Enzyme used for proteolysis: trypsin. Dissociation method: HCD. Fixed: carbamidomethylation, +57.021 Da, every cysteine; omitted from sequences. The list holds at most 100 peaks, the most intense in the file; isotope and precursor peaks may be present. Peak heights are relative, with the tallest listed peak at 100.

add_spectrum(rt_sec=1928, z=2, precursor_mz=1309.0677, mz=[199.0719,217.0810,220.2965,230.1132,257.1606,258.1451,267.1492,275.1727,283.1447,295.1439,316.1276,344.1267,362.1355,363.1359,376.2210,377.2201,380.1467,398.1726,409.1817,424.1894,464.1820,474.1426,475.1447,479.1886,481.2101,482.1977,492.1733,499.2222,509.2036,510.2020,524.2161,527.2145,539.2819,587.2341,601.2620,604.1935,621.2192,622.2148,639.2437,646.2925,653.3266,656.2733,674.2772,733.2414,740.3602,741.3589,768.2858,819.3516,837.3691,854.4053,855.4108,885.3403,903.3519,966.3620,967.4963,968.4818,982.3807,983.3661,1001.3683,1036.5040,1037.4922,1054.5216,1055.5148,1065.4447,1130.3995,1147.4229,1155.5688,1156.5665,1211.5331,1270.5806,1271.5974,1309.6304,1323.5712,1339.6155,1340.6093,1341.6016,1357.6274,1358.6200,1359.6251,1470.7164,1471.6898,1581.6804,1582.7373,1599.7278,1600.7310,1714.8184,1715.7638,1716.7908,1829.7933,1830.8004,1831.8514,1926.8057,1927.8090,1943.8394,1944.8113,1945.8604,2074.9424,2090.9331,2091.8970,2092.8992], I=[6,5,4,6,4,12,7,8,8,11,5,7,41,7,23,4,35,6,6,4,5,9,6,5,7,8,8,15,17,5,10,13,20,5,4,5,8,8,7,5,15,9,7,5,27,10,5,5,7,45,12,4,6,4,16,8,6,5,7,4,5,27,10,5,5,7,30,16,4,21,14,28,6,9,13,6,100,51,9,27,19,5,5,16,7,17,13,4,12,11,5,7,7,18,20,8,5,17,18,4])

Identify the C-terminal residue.
Lysine, i.e. K.

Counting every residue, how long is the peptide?
Residue count: 22.

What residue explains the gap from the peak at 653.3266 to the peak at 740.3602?
A difference of 87.0336 is observed; it matches serine (S), residue mass 87.0320.

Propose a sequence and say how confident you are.
* ESYFFNDDEISDTSLNSNYTQK	99%

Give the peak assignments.
199.0719: b2-H2O
217.0810: b2
230.1132: int. TQ
257.1606: y2-H2O
258.1451: y2-NH3
267.1492: int. FF-CO
275.1727: y2
295.1439: int. FF
316.1276: int. NSN
362.1355: b3-H2O
363.1359: b3-H2O 13C
376.2210: y3
380.1467: b3
398.1726: int. SYF
479.1886: int. NSNY
492.1733: int. FNDD
499.2222: a4
509.2036: b4-H2O
510.2020: b4-H2O 13C
524.2161: int. FFND
527.2145: b4
539.2819: y4
646.2925: a5
653.3266: y5
656.2733: b5-H2O
674.2772: b5
740.3602: y6
741.3589: y6 13C
837.3691: y7-NH3
854.4053: y7
855.4108: y7 13C
885.3403: b7-H2O
903.3519: b7
967.4963: y8
1001.3683: b8-NH3
1036.5040: y9-H2O
1037.4922: y9-NH3
1054.5216: y9
1130.3995: b9-NH3
1147.4229: b9
1155.5688: y10
1156.5665: y10 13C
1270.5806: y11
1339.6155: y12-H2O
1340.6093: y12-NH3
1341.6016: y12-NH3 13C
1357.6274: y12
1358.6200: y12 13C
1359.6251: y12 13C2
1470.7164: y13
1582.7373: y14-NH3
1599.7278: y14
1600.7310: y14 13C
1829.7933: y16
1830.8004: y16 13C
1926.8057: y17-NH3
1927.8090: y17-NH3 13C
1943.8394: y17
2090.9331: y18